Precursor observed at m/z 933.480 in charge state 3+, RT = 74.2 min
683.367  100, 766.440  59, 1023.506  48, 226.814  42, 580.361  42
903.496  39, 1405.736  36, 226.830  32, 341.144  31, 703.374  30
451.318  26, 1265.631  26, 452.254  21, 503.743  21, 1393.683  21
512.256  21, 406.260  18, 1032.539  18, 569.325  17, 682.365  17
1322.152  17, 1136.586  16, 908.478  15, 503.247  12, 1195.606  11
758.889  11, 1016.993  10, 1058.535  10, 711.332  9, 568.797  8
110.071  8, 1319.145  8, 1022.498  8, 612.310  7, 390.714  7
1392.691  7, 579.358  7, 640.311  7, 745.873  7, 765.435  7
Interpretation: (tmtpro)-TYNPQDIEQPLYEHWEK(tmtpro) [0.99]
Mods: a TMTpro tag on the N-terminus and a TMTpro tag on K17 | Formula: C116[13C]14H190N26[15N]4O38 | Calculated monoisotopic mass: 2797.4208 Da | Matched intensity: 75% | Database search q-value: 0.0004 | Measured neutral mass: 2797.418 Da | Residues whose order the peaks leave open: P4-Q5, P10-L11
Ions assigned: imm(H) (110.071), internal PQD (341.144), b1 (406.260), y1 (451.318), y4²⁺ (452.254), internal PLYE (503.247), b2 (569.325), y2 (580.361), internal PLYEH (640.311), b3 (683.367), y8²⁺ (703.374), internal PQDIEQ (711.332), y9-NH3²⁺ (758.889), y3 (766.440), y4 (903.496), b5 (908.478), b14²⁺ (1016.993), b6 (1023.506), y5 (1032.539), y14²⁺ (1058.535), b7 (1136.586), y6 (1195.606), b8 (1265.631), b9 (1393.683), y8 (1405.736)

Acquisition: Digest: trypsin. Spectra from Orbitrap Fusion Lumos.